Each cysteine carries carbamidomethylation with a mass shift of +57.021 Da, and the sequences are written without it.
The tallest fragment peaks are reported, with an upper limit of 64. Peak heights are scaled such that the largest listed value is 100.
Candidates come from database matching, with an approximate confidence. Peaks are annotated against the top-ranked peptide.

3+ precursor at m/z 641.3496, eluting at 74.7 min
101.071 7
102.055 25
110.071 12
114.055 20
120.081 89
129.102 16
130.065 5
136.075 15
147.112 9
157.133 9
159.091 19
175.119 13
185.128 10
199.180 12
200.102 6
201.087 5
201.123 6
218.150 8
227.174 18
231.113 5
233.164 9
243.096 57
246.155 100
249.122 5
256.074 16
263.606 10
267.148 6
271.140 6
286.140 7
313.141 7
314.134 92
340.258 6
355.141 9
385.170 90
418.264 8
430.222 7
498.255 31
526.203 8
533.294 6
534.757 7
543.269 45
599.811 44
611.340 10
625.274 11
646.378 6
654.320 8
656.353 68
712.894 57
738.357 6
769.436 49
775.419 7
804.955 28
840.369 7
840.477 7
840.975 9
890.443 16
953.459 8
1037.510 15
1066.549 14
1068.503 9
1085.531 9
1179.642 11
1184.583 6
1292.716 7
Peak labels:
imm. E 102.06
b1 114.06
internal-AL-CO 157.13
y1 175.12
internal-AL 185.13
internal-LL-CO 199.18
internal-EA 201.09
internal-LL 227.17
b2 243.10
y2 246.16
a3 286.14
b3 314.13
internal-LLL 340.26
b4 385.17
y8++ 430.22
b5 498.26
y10-NH3++ 534.76
y10++ 543.27
y11++ 599.81
b6 611.34
y12++ 656.35
y13++ 712.89
y14++ 769.44
y15++ 804.96
y16++ 840.48
y16++ M+1 840.98
y10-NH3 1068.50
y10 1085.53
Putative peptide: (+42.01)-AEAALLLLPEAAAERDAR, 99%
PTMs: acetylation on the N-terminus
Formula: C83H140N24O28
Precursor error: +0.0 ppm
Matched intensity: 67%

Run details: Biological source: Homo sapiens. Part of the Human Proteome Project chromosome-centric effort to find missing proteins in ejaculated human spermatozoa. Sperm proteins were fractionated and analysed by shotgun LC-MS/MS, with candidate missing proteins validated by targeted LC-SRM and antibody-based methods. The sample: material: ejaculated spermatozoa. The proteins were cleaved with trypsin. Which fragmentation method? HCD.